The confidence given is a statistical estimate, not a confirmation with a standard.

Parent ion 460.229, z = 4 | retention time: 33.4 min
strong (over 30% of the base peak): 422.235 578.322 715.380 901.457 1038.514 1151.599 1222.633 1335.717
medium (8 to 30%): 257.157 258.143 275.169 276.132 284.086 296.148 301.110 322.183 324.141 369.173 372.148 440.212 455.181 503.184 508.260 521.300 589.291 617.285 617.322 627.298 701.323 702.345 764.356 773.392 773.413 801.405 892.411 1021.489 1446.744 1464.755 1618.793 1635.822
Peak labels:
* 275.169 = y2
* 422.235 = y3
* 521.300 = y4
* 578.322 = y5
* 715.380 = y6
* 901.457 = y7
* 1038.514 = y8
* 1151.599 = y9
* 1222.633 = y10
* 1335.717 = y11
* 1464.755 = y12
* 1635.822 = y14
* 503.184 = b5
* 257.157 = y2-H2O
* 258.143 = y2-NH3
* 1021.489 = y8-NH3
* 1446.744 = y12-H2O
* 1618.793 = y14-NH3
* 276.132 = FQ internal
* 296.148 = HW-CO internal
* 301.110 = GNE internal
* 322.183 = AIH internal
* 324.141 = HW internal
* 372.148 = AGNE internal
* 508.260 = AIHW internal
Best candidate: MAGNELAIHWHGVFQK (confidence 99%)
PTMs: none
Calculated mass: 1836.9094 Da
Intensity explained: 76%
From protein: Laccase BP76 (A0A0S3AND7)
Protein positions: 130-145
Observed mass: 1836.887 Da

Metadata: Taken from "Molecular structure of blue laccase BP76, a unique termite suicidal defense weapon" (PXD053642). The sample originates from Neocapritermes taracua. Recorded for this sample: material: purified blue laccase BP76 protein; extract: LysC and trypsin digest. The proteins underwent trypsin digestion. Acquisition was done on timsTOF SCP.